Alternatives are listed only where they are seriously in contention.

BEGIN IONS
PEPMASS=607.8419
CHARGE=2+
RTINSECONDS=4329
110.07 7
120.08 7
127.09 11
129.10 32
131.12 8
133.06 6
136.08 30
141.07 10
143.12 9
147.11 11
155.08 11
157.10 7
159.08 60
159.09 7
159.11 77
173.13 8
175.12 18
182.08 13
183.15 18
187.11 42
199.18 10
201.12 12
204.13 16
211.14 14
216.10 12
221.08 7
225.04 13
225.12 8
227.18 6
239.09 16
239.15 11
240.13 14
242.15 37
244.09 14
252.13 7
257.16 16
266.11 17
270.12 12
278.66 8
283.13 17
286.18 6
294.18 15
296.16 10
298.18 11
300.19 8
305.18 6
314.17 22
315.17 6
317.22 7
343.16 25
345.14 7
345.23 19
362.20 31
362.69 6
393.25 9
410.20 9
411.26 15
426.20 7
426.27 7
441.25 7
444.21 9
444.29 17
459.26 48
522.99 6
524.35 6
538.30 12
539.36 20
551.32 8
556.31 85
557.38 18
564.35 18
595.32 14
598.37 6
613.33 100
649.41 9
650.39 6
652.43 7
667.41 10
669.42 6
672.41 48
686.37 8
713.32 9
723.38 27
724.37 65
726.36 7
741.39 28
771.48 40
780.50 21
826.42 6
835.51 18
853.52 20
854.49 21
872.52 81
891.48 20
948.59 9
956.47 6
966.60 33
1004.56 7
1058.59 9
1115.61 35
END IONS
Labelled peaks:
175.12 y1
345.23 y3
444.29 y4
557.38 y5
672.41 y6
771.48 y7
872.52 y8
1058.59 y9
1115.61 y10
157.10 b2
343.16 b3
444.21 b4
426.20 b4-H2O
129.10 a2
315.17 a3
345.14 internal-GE(+57.02)T
Best candidate: VGE(+57.02)TVDLVGLR (likely, 65%); else (+57.02)-VGETVDLVGLR (unlikely, 25%)
Neutral mass: 1213.669 Da

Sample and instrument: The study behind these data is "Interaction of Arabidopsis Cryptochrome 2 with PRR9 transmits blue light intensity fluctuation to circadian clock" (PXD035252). The origin of the sample is Arabidopsis thaliana. Cleaved with trypsin. Instrument = Orbitrap Fusion Lumos; fragmentation = HCD.